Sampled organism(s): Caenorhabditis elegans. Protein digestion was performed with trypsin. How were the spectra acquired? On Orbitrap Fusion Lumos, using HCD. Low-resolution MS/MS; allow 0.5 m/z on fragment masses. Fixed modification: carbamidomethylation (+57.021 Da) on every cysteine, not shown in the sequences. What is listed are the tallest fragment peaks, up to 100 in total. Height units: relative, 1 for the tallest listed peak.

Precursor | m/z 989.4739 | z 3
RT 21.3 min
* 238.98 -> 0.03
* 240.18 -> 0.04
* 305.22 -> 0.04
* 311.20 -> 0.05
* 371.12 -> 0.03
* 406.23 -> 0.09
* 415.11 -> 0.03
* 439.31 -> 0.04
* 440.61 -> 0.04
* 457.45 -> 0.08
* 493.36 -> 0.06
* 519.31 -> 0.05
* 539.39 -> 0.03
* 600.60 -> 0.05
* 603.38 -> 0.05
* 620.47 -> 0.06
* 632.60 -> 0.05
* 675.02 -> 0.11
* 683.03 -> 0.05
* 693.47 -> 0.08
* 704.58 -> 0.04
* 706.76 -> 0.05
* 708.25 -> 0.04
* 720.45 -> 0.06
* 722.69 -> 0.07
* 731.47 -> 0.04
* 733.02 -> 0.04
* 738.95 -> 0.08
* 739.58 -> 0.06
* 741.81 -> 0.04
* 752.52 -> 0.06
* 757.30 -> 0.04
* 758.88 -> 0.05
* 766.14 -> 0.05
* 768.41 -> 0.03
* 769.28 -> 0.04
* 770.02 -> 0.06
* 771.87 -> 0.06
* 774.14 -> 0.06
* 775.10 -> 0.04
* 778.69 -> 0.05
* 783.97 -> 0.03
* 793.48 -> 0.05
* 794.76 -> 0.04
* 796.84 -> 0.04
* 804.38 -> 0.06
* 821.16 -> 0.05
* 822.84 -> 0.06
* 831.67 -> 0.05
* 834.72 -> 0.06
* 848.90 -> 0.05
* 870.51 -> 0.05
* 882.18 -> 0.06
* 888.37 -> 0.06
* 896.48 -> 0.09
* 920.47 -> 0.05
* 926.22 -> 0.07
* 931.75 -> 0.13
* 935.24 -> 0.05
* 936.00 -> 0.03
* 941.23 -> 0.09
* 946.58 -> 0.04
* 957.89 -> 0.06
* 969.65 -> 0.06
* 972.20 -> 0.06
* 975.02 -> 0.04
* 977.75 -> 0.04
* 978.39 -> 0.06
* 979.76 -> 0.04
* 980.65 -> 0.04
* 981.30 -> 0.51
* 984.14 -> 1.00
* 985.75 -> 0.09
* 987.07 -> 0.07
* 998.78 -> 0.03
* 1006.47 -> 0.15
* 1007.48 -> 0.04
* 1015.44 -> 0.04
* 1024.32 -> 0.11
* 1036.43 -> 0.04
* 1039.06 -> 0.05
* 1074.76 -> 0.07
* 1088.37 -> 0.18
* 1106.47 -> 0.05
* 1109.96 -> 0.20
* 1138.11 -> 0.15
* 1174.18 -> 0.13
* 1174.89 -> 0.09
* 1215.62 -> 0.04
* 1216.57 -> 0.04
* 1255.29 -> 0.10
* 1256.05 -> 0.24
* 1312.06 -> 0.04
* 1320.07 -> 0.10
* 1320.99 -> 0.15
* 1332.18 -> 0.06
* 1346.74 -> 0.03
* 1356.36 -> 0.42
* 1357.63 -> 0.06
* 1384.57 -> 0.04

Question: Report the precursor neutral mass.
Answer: The neutral mass is 2965.400 Da, from (m/z − 1.00728) × 3.

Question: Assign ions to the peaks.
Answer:
305.22  y3
406.23  y4
439.31  b4-18
519.31  y5
620.47  b5
675.02  b12^2+
693.47  y7
920.47  y9
931.75  b17^2+
981.30  y19^2+
1006.47  b9
1007.48  b9 isotope
1024.32  b19^2+
1088.37  b20^2+
1109.96  y22^2+
1174.18  y23^2+
1256.05  y24^2+
1320.07  y25^2+

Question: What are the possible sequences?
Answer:
#1 KQAEYEAADARDQANEANAQVSSLTSAK, 0.99